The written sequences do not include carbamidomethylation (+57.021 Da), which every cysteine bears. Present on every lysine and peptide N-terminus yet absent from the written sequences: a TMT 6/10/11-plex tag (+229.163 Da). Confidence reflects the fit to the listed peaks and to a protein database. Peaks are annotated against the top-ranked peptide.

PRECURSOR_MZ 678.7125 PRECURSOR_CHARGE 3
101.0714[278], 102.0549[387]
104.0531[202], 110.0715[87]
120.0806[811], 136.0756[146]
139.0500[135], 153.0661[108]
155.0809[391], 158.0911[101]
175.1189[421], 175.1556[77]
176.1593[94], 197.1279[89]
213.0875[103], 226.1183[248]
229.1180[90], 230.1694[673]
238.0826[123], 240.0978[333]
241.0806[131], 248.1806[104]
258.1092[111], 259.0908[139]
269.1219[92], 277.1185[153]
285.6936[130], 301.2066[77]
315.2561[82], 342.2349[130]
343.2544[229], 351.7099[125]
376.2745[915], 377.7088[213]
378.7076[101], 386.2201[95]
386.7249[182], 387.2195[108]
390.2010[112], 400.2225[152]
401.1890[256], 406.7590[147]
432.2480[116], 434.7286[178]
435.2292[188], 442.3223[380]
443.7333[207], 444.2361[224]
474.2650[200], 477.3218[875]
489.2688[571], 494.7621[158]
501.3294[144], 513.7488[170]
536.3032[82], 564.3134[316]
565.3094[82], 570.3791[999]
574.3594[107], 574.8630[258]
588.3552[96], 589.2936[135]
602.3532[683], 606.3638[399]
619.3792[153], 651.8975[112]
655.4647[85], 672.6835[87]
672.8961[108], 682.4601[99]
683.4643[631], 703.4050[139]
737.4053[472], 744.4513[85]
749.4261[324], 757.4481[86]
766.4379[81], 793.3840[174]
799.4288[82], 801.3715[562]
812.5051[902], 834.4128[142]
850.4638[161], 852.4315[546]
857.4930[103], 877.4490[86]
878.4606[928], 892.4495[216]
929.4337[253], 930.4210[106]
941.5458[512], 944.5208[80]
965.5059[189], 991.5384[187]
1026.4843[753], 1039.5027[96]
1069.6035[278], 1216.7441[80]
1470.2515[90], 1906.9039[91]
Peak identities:
m/z 376.2745: y(1)
m/z 477.3218: y(2)
m/z 606.3638: y(3)
m/z 737.4053: y(4)
m/z 852.4315: y(5)
m/z 965.5059: y(6)
m/z 343.2544: b(1)
m/z 442.3223: b(2)
m/z 570.3791: b(3)
m/z 683.4643: b(4)
m/z 812.5051: b(5)
m/z 941.5458: b(6)
m/z 1069.6035: b(7)
m/z 588.3552: y(3)-H2O
m/z 834.4128: y(5)-H2O
m/z 315.2561: a(1)
m/z 655.4647: a(4)
m/z 101.0714: Q immonium
m/z 102.0549: E immonium
m/z 104.0531: M immonium
m/z 230.1694: cleaved tag
What it could be: {"IVQLEEQLDMETK": 0.99}
PTMs: only the fixed ones
Elemental formula: C83[13C]8H154N18[15N]2O29S
Matched intensity: 38%
Cleavages seen: 12 of 12
Protein match: Myosin-9 (MYH9, P14105)
Location: 1816-1828
Organism: Gallus gallus
Order not fixed by the main ion series: none

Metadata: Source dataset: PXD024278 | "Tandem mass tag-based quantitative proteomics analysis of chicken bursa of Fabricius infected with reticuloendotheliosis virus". organism=Gallus gallus. Sample details: strain: specific-pathogen-free chicken; material: bursa of Fabricius; fraction: 5. Enzymatic digestion was performed using trypsin. Fragmentation was carried out by HCD, with Q Exactive Plus as the instrument.